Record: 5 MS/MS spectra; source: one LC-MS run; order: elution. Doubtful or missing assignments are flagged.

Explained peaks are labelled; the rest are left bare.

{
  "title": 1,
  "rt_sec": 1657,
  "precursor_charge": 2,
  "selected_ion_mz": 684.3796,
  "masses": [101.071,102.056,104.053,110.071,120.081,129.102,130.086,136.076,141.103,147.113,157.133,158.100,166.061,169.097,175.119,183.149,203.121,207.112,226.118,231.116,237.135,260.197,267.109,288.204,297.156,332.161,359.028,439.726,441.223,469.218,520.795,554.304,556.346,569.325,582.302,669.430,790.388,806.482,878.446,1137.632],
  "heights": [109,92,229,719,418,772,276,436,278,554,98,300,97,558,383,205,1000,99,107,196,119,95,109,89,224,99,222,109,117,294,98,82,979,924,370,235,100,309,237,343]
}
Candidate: unidentified

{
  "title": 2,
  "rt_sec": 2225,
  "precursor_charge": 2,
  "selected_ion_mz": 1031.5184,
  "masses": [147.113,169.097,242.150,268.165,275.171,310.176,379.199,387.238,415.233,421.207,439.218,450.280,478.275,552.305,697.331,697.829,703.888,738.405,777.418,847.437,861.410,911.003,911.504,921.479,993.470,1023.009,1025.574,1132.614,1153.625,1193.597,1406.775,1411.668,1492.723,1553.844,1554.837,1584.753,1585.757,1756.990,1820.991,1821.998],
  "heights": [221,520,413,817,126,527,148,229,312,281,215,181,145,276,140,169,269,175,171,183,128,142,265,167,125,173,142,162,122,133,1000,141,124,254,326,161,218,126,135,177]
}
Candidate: no confident match

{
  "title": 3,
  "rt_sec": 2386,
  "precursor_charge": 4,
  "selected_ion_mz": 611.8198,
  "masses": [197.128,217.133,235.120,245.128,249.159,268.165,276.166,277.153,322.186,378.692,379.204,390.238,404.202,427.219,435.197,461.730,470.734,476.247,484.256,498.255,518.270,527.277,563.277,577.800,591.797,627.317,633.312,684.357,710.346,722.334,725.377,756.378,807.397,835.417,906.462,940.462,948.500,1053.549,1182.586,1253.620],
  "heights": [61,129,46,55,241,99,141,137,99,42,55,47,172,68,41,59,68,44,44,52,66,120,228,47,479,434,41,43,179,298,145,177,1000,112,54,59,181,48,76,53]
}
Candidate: unknown

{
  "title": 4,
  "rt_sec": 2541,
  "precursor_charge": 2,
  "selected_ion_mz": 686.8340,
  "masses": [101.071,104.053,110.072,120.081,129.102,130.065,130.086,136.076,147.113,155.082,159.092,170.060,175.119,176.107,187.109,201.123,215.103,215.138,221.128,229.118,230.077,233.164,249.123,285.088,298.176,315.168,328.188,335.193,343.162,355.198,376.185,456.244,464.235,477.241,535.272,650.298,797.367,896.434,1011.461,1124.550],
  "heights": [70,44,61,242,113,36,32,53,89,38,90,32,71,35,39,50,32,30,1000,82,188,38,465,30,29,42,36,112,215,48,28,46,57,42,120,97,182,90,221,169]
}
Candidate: no reliable match

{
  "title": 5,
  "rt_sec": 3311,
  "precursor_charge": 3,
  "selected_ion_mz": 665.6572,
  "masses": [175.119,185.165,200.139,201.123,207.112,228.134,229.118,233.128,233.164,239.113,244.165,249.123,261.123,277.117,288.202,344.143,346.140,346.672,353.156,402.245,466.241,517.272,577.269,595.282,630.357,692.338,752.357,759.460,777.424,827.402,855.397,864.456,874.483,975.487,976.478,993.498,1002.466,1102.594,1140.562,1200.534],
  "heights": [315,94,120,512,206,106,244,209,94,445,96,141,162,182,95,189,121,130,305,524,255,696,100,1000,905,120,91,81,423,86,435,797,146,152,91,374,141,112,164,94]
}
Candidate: not identified

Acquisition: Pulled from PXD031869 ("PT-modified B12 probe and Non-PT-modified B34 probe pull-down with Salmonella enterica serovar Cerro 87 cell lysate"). The sample was taken from Salmonella enterica subsp. enterica serovar Cerro. Conditions of this sample: strain: Cerro 87; material: cell lysate pull-down; medium: LB; treatment: PT-modified DNA probe B12 pull-down. Proteolysis: trypsin. Tandem mass spectra were obtained on Q Exactive.